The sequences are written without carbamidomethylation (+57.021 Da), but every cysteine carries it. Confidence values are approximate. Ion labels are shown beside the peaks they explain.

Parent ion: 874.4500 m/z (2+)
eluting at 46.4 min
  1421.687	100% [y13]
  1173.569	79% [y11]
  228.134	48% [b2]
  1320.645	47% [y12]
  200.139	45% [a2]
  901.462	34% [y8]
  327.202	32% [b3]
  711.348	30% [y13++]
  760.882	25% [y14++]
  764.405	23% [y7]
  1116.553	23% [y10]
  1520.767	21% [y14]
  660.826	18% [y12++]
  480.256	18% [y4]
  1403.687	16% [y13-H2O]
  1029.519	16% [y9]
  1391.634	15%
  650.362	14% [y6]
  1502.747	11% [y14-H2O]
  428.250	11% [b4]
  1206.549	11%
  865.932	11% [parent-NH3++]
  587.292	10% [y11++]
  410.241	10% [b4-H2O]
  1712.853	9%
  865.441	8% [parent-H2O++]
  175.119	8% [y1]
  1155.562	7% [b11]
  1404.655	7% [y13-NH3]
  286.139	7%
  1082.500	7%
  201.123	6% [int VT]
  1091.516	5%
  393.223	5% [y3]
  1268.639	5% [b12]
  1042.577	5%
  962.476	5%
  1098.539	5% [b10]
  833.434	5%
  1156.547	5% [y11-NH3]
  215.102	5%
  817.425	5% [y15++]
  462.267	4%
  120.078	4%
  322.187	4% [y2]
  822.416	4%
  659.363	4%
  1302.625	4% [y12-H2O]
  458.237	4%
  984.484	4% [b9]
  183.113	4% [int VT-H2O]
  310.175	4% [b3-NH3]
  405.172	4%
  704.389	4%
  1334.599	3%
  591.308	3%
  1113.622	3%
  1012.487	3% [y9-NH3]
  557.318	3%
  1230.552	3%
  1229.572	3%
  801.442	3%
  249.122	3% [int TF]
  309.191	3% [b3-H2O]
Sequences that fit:
1. NLVTFGSQHNGISAFR (prob. 99%)
Molecular formula: C77H118N24O23; Calculated monoisotopic mass: 1746.8802 Da; Explained intensity: 86%; Bond coverage: 15 of 15; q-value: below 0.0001; From protein: Palmitoyl-protein thioesterase 1 (SMACR_06304, A0A8S8ZCV6); Measured neutral mass: 1746.885 Da
Likely interfering peptide: VDAAGQDEEELESLSR, 2+, precursor 874.40. Ions: b2 215.102, b3 286.139, y4 462.267, y5 591.308, y6 704.389, y7 833.434, y8 962.476, y9 1091.516, y10 1206.549, y11 1334.599, y12 1391.634

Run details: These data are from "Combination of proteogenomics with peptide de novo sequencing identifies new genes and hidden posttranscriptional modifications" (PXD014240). The sample was prepared from Sordaria macrospora. Conditions of this sample: strain: R19027 (wild type); genotype: wild type; genome: PRJNA391581; material: mycelium; time: 7 days; medium: BMM liquid medium; method: trypsin digestion, pH 8. The peptides come from proteins digested with trypsin.